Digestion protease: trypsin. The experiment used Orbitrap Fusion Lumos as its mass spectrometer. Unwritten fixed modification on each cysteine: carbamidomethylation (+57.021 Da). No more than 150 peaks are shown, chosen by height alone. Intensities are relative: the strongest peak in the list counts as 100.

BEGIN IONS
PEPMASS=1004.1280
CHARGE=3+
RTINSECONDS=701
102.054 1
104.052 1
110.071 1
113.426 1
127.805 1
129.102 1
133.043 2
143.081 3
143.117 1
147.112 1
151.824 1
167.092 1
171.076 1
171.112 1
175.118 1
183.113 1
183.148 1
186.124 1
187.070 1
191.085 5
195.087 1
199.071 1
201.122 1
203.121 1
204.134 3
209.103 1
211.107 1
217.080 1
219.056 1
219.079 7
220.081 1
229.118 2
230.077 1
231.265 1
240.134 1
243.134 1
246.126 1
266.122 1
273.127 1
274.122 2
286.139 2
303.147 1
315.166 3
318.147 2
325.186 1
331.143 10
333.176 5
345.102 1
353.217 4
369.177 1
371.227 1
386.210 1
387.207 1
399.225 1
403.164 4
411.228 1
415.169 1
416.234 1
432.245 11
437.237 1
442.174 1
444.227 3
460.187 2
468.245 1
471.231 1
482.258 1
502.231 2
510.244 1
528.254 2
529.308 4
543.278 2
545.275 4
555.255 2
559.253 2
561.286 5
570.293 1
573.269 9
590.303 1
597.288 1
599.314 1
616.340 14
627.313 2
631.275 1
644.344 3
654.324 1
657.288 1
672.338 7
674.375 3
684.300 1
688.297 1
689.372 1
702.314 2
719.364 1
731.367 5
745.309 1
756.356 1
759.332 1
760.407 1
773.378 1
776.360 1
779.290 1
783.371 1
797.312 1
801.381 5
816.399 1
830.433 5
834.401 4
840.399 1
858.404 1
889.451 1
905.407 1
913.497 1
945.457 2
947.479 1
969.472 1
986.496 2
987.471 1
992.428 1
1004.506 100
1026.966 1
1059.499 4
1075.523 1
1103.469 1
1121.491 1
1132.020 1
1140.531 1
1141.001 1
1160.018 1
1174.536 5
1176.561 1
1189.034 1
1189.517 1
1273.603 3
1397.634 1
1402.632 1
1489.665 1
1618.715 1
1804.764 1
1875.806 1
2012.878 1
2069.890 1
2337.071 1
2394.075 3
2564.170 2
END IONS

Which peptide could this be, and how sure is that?
SMVEGLGGPLGHAGEESEVDNDVDSPGSLR
P(correct): 0.99

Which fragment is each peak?
616.340 -> y6; 219.079 -> b2; 731.367 -> y7; 191.085 -> a2; 1174.536 -> y11; 830.433 -> y8; 1059.499 -> y10; 529.308 -> y5; 1273.603 -> y12; 2394.075 -> y24; 945.457 -> y9; 286.139 -> internal-VEG; 2564.170 -> y26; 318.147 -> b3; 175.118 -> y1; 1489.665 -> y14; 2012.878 -> y19; 2337.071 -> y23; 2069.890 -> y20; 599.314 -> y6-NH3; 1804.764 -> y17; 1618.715 -> y15; 1189.034 -> b24-H2O++; 399.225 -> internal-VEGL; 110.071 -> imm H; 266.122 -> internal-GHA; 1140.531 -> y22++; 1875.806 -> y18; 220.081 -> b2 iso1; 345.102 -> internal-DND; 325.186 -> internal-LGGP; 1160.018 -> y23-H2O++; 1189.517 -> b24-NH3++; 1402.632 -> y13; 1132.020 -> y22-NH3++; 102.054 -> imm E; 104.052 -> imm M

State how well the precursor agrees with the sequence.
The calculated value is m/z 1004.1280, and the resulting error is 0.0 ppm.